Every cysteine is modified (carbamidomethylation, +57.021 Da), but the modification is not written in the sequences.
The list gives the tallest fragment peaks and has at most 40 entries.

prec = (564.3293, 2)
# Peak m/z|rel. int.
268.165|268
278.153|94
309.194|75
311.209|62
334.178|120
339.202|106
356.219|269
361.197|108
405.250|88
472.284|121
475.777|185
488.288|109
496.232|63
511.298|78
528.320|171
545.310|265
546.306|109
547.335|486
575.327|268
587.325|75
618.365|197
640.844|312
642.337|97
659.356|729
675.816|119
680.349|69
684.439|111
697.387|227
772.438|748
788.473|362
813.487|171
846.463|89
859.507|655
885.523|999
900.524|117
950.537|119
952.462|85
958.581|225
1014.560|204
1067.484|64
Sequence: LEIINGPLMK
Probability correct: 0.99
Mods: none
Elemental formula: C51H90N12O14S
Share of listed intensity explained: 43%
Cleavages seen: 7 of 9
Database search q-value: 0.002
From protein: Methionine synthase (metH, Q1DAW7)
Residues: 653-662
Protein's organism: Myxococcus xanthus
Measured neutral mass: 1126.644 Da
Assigned peaks: int. GPL = 268.165, y2 = 278.153, b3 = 356.219, y4 = 488.288, y5 = 545.310, y6-NH3 = 642.337, y6 = 659.356, y7 = 772.438, y8 = 885.523, y9 = 1014.560

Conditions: The analysed material came from Myxococcus xanthus DK 1622. Enzymatic digestion was performed using trypsin. Fragment spectra were generated by HCD and measured on Orbitrap Exploris 480.